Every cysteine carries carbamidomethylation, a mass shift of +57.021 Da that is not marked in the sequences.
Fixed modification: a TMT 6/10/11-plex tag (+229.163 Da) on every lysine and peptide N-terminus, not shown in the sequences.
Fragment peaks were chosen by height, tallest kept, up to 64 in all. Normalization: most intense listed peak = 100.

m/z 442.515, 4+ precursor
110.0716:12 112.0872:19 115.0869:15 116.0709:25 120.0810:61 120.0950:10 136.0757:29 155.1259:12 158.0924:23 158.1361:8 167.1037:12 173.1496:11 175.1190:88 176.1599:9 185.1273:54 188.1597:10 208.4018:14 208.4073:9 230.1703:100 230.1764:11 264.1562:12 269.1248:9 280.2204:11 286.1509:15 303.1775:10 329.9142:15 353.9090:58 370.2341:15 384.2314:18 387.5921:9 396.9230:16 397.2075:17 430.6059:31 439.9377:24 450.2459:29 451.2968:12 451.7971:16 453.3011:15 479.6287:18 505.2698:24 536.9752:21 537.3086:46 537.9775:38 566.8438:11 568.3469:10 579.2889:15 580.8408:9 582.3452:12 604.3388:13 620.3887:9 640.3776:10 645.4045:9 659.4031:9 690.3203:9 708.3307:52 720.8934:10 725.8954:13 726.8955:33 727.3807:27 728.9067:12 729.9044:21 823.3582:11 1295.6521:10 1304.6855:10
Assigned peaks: y1 +R = 175.1190 | y2 +Q = 303.1775 | y3 +F = 450.2459 | y4 +E = 579.2889 | y5 +E = 708.3307 | y6 +D = 823.3582 | b3³⁺ +KKD = 353.9090 | b4³⁺ +E = 396.9230 | b5²⁺ +E = 659.4031 | b5³⁺ = 439.9377 | y1-NH3 = 158.0924 | y2-NH3 = 286.1509 | y5-H2O = 690.3203 | imm(R-NH3) = 112.0872 | imm(F) = 120.0810 | intact tag = 230.1703
Plausible peptides:
1. KKDEEFQR (confident)
PTMs: only the fixed ones
Formula: C70[13C]12H134N17[15N]3O22
Bond coverage: 6 of 7
Protein's organism: Homo sapiens
Precursor neutral mass: 1766.031 Da

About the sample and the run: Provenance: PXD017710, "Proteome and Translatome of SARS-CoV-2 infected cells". The analysed material came from Homo sapiens. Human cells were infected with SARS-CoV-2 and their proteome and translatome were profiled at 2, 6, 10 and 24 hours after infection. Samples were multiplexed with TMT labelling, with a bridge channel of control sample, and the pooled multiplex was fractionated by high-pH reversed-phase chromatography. Experimental condition: run type: fraction series; material: cells; fraction: 5. The peptides result from digestion with trypsin. Tandem mass spectra were obtained on Q Exactive HF by means of HCD fragmentation.